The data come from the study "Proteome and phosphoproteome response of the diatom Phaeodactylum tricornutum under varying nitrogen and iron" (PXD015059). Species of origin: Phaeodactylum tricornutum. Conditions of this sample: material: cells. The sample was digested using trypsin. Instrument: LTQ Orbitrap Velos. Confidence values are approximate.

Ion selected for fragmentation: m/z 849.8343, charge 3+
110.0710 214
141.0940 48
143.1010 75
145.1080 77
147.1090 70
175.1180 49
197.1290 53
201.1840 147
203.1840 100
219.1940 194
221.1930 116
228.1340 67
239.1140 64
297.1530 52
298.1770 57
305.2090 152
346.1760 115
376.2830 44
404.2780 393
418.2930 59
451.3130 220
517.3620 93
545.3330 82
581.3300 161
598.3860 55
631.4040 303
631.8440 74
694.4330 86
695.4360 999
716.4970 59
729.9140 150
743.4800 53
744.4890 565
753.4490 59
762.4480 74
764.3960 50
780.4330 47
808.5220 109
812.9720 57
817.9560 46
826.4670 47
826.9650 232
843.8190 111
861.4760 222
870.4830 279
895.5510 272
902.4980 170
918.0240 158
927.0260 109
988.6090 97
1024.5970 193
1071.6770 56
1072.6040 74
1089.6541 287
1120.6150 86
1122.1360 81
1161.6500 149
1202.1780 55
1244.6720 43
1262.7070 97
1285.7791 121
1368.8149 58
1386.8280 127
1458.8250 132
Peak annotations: y1 at 451.3130, y2 at 598.3860, y3 at 695.4360, y4 at 808.5220, y5 at 895.5510, y6 at 1024.5970, y7 at 1161.6500, y7^2 at 581.3300, y8 at 1262.7070, y8^2 at 631.8440, y10 at 1458.8250, y10^2 at 729.9140, y11^2 at 780.4330, y13^2 at 902.4980, y16^2 at 1072.6040, b1 at 404.2780, b2 at 517.3620, b3 at 631.4040, b4 at 744.4890, b6 at 988.6090, b7 at 1089.6541, b9 at 1285.7791, b10 at 1386.8280, b11^2 at 762.4480, b12^2 at 826.9650, b13^2 at 870.4830, b14^2 at 927.0260, y8-H2O at 1244.6720, b10-H2O at 1368.8149, b11-H2O^2 at 753.4490, b12-H2O^2 at 817.9560, b13-H2O^2 at 861.4760, b14-H2O^2 at 918.0240, a1 at 376.2830, a4 at 716.4970, prec-H2O^3 at 843.8190, PV internal at 197.1290, LN internal at 228.1340, TH internal at 239.1140, TPV internal at 298.1770, PFT internal at 346.1760, immonium H at 110.0710, intact tag at 305.2090
Match: (+304.21)-VLNLPFTPVTHESLPFK(+304.21)
Assignment confidence: 0.99
Mods: an iTRAQ 8-plex tag on the N-terminus and an iTRAQ 8-plex tag on K17; Theoretical neutral mass: 2546.4722 Da; Explained intensity: 81%; Cleavages seen: 14 of 16; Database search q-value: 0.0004; From protein: Shikimate dehydrogenase (NADP(+)) (PHATRDRAFT_45535, B7FY07); Protein positions: 482-498; Protein's organism: Phaeodactylum tricornutum; Order not shown by the fragments: P5-F6, P8-V9